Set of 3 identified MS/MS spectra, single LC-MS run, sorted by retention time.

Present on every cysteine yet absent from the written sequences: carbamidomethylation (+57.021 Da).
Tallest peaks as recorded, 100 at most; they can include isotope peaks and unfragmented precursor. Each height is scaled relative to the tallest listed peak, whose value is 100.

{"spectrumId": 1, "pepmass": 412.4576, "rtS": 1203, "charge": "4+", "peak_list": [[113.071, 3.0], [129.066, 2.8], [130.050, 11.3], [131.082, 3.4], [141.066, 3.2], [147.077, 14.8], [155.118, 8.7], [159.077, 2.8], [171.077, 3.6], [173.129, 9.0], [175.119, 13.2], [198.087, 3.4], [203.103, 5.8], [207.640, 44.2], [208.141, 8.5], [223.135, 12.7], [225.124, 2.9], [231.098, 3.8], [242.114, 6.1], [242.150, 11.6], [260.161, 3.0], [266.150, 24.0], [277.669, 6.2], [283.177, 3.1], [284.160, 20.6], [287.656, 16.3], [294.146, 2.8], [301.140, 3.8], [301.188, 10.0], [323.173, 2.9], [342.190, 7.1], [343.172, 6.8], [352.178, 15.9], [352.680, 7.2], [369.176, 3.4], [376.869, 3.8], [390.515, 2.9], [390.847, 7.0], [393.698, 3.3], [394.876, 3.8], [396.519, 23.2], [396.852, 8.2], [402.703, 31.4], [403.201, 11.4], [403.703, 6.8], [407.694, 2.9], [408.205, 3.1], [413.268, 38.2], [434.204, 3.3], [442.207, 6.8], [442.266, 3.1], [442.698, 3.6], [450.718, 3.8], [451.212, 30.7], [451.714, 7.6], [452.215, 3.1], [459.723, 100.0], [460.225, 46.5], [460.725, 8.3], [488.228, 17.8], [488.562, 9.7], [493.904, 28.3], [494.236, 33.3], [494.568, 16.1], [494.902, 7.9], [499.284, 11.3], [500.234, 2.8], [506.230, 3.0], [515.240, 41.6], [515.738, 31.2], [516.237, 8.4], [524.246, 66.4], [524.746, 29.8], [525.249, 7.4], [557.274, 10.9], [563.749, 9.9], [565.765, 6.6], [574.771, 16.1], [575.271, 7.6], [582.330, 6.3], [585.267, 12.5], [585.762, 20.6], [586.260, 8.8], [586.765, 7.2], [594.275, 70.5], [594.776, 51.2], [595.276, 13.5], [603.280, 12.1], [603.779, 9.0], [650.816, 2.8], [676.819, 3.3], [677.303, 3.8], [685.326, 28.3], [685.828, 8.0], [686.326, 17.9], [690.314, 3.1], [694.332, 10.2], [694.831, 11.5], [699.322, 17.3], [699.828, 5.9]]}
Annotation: 175.119 -> y1 +R; 223.135 -> y3²⁺ +NR; 287.656 -> y4²⁺ +E; 352.178 -> y5²⁺ +E; 402.703 -> y6²⁺ +T; 459.723 -> y7²⁺ +N; 524.246 -> y8²⁺ +E; 574.771 -> y9²⁺ +T; 603.280 -> y10²⁺ +G; 242.150 -> b2 +LQ; 442.266 -> b4 +SI; 499.284 -> b5 +G; 557.274 -> y4-NH3; 343.172 -> y5-H2O²⁺; 393.698 -> y6-H2O²⁺; 450.718 -> y7-H2O²⁺; 451.212 -> y7-NH3²⁺; 515.240 -> y8-H2O²⁺; 565.765 -> y9-H2O²⁺; 594.275 -> y10-H2O²⁺; 650.816 -> y11-H2O²⁺; 694.332 -> y12-H2O²⁺; 694.831 -> y12-NH3²⁺; 225.124 -> b2-NH3; 582.330 -> b6-H2O; 301.188 -> a3; 408.205 -> p-NH3⁴⁺; 131.082 -> int GT-CO; 141.066 -> int GT-H2O; 159.077 -> int GT; 203.103 -> int TE-CO; 231.098 -> int TE; 352.680 -> y5²⁺ isotope; 403.201 -> y6²⁺ isotope; 403.703 -> y6²⁺ 2nd isotope; 451.714 -> y7-NH3²⁺ isotope; 452.215 -> y7-NH3²⁺ 2nd isotope; 460.225 -> y7²⁺ isotope; 460.725 -> y7²⁺ 2nd isotope; 515.738 -> y8-H2O²⁺ isotope; 516.237 -> y8-H2O²⁺ 2nd isotope; 524.746 -> y8²⁺ isotope; 525.249 -> y8²⁺ 2nd isotope; 575.271 -> y9²⁺ isotope; 594.776 -> y10-H2O²⁺ isotope; 595.276 -> y10-H2O²⁺ 2nd isotope; 603.779 -> y10²⁺ isotope
Proposed sequence: LQSIGTENTEENRR 0.99
Error: -0.4 ppm
Intensity explained: 59%
Bonds covered: 10 of 13
Residues the ladder does not order: L1-Q2, S3-I4, N12-R13

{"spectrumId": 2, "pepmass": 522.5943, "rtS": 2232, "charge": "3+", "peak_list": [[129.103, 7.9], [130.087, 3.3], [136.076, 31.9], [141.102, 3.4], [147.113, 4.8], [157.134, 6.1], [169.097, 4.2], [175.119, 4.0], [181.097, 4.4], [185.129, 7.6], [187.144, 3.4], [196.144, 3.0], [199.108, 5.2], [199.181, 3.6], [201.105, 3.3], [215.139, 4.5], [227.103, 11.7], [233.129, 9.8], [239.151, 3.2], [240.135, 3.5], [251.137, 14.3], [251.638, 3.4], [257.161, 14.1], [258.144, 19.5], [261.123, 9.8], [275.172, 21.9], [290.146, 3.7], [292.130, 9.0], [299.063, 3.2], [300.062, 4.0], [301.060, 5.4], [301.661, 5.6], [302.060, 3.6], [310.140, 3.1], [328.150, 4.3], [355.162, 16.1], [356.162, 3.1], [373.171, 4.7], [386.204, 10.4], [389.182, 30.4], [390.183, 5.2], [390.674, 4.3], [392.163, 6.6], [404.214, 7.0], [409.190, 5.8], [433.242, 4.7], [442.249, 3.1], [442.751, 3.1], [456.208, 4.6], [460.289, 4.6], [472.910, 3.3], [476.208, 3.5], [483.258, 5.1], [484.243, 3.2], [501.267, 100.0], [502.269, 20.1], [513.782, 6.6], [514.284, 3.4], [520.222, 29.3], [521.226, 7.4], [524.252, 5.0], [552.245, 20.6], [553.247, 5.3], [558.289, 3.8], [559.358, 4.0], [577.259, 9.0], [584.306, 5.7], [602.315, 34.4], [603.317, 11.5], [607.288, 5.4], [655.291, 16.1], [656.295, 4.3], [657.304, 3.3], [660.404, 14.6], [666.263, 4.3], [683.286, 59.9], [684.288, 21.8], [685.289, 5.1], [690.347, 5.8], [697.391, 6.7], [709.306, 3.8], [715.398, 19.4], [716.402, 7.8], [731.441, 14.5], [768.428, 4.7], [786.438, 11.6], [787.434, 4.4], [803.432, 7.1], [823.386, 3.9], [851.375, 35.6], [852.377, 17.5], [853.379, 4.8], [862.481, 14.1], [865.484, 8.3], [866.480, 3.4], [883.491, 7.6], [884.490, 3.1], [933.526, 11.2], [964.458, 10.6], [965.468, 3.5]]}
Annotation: 147.113 -> y1 +K; 275.172 -> y2 +Q; 404.214 -> y3 +E; 501.267 -> y4 +P; 251.137 -> y4²⁺; 602.315 -> y5 +T; 301.661 -> y5²⁺; 715.398 -> y6 +L; 786.438 -> y7 +A; 883.491 -> y8 +P; 442.249 -> y8²⁺; 392.163 -> b3 +MPY; 520.222 -> b4 +Q; 683.286 -> b5 +Y; 851.375 -> b7 +PA; 964.458 -> b8 +L; 129.103 -> y1-H2O; 130.087 -> y1-NH3; 257.161 -> y2-H2O; 258.144 -> y2-NH3; 386.204 -> y3-H2O; 483.258 -> y4-H2O; 484.243 -> y4-NH3; 584.306 -> y5-H2O; 697.391 -> y6-H2O; 768.428 -> y7-H2O; 865.484 -> y8-H2O; 433.242 -> y8-H2O²⁺; 666.263 -> b5-NH3; 201.105 -> a2; 655.291 -> a5; 823.386 -> a7; 141.102 -> int PA-CO; 157.134 -> int AL-CO; 169.097 -> int PA; 181.097 -> int TP-H2O; 185.129 -> int AL; 187.144 -> int LT-CO; 199.108 -> int TP; 215.139 -> int LT; 227.103 -> int PE; 233.129 -> int PY-CO; 261.123 -> int PY; 292.130 -> int YQ; 310.140 -> int TPE-H2O; 328.150 -> int TPE; 355.162 -> int PEQ; 389.182 -> int PYQ; 456.208 -> int TPEQ; 552.245 -> int PYQY; 136.076 -> Imm-Y; 251.638 -> y4²⁺ isotope; 356.162 -> int PEQ isotope; 390.183 -> int PYQ isotope; 442.751 -> y8²⁺ isotope; 502.269 -> y4 isotope; 521.226 -> b4 isotope; 553.247 -> int PYQY isotope; 603.317 -> y5 isotope; 656.295 -> a5 isotope; 657.304 -> a5 2nd isotope; 684.288 -> b5 isotope; 685.289 -> b5 2nd isotope; 716.402 -> y6 isotope; 787.434 -> y7 isotope; 852.377 -> b7 isotope; 853.379 -> b7 2nd isotope; 866.480 -> y8-H2O isotope; 884.490 -> y8 isotope; 965.468 -> b8 isotope
Proposed sequence: MPYQYPALTPEQK 0.99
Error: +1.0 ppm
Intensity explained: 83%
Bonds covered: 10 of 12
Residues the ladder does not order: M1-Y3

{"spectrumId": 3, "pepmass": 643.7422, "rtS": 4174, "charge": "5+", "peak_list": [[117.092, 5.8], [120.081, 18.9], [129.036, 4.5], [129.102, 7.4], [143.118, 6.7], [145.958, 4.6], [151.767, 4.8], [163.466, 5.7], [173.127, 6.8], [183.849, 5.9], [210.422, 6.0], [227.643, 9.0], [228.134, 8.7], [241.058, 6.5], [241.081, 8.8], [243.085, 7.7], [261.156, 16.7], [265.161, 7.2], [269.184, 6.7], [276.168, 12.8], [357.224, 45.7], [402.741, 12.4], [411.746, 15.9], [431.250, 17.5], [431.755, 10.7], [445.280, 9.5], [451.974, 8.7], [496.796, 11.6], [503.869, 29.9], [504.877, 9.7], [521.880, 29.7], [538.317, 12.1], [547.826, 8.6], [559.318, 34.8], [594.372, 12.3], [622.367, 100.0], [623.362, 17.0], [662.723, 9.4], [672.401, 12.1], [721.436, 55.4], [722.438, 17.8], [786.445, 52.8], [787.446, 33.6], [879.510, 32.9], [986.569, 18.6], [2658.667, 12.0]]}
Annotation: 261.156 -> y2 +NK; 445.280 -> y4 +AI; 559.318 -> y5 +N; 672.401 -> y6 +L; 786.445 -> y7 +N; 986.569 -> y9 +SI; 357.224 -> b3 +RTV; 227.643 -> b4²⁺ +P; 276.168 -> b5²⁺ +P; 622.367 -> b6 +A; 721.436 -> b7 +V; 411.746 -> b8²⁺ +T; 879.510 -> b9 +G; 496.796 -> b10²⁺ +I; 129.102 -> y1-H2O; 402.741 -> b8-H2O²⁺; 431.250 -> b9-H2O²⁺; 538.317 -> b11-H2O²⁺; 594.372 -> a6; 228.134 -> int IN; 120.081 -> Imm-F; 431.755 -> b9-H2O²⁺ isotope; 722.438 -> b7 isotope; 787.446 -> y7 isotope
Proposed sequence: RTVPPAVTGITFLSGGQSEEEASINLNAINK isolated at M+1 0.90
Intensity explained: 73%
Bonds covered: 14 of 30
Residues the ladder does not order: R1-V3, T11-A22, S23-I24, A28-I29, N30-K31

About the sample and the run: Sample organism: Homo sapiens. Proteins were subjected to digestion with trypsin. Fragmentation = HCD.